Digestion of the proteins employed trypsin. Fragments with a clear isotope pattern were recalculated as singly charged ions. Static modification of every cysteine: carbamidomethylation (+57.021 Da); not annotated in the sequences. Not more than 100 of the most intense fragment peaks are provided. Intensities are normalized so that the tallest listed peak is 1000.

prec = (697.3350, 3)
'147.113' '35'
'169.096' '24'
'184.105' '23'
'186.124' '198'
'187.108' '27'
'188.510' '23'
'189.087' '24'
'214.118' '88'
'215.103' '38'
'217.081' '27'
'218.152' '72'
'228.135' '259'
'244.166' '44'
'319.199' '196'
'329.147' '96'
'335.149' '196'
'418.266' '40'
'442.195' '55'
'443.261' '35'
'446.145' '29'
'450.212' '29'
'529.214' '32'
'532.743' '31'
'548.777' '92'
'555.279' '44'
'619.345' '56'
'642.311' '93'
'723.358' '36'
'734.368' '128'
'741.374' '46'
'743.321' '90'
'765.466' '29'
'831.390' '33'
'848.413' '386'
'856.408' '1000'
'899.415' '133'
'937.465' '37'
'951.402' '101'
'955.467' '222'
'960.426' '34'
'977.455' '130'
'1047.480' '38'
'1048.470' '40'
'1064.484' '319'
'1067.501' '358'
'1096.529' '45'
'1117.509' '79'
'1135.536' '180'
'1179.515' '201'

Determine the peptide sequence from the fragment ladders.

Precursor m/z 697.3350, charge 3+, neutral mass 2088.983 Da.

Beginning at water plus a proton (19.018), read the y ions from the C-terminus:
y1 147.113: +128.095 = K
y2 218.152: +71.039 = A
y3 319.199: +101.047 = T
y4 418.266: +99.067 = V
y6 619.345: +201.079 = perhaps N + S (order unknown)
y7 734.368: +115.023 = D
y8 848.413: +114.045 = N
y9 977.455: +129.042 = E
y10 1064.484: +87.029 = S
y11 1135.536: +71.052 = A
The last y ion falls 954.45 short of MH+, which corresponds to residues left unassigned

The b series goes from the N-terminus, and its starting value is a proton (1.007):
b ion 555.279: +554.272 = residues left unassigned
b ion 642.311: +87.032 = S
b ion 741.374: +99.063 = V
b ion 856.408: +115.034 = D
b ion 955.467: +99.059 = V

These singly charged ions give only part of the sequence: (554.272 Da)SVDVASEND(201.079 Da)VTAK.

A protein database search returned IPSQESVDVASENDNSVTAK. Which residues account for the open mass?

554.272 Da is IPSQE, whose residues add up to 554.270.
201.079 Da is NS, whose residues add up to 201.075.
Its calculated mass is 2088.981 Da, and the precursor gives 2088.983.

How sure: 0.99
Fragment assignments:
  147.11 y1
  169.10 internal-SV-H2O
  187.11 internal-SV
  189.09 internal-ES-CO
  215.10 internal-VD
  217.08 internal-ES
  218.15 y2
  319.20 y3
  418.27 y4
  442.20 internal-PSQE
  532.74 y10^2+
  555.28 b5
  619.35 y6
  642.31 b6
  723.36 b7-H2O
  734.37 y7
  741.37 b7
  831.39 y8-NH3
  848.41 y8
  856.41 b8
  937.47 b9-H2O
  955.47 b9
  960.43 y9-NH3
  977.46 y9
  1064.48 y10
  1096.53 b11-NH3
  1117.51 y11-H2O
  1135.54 y11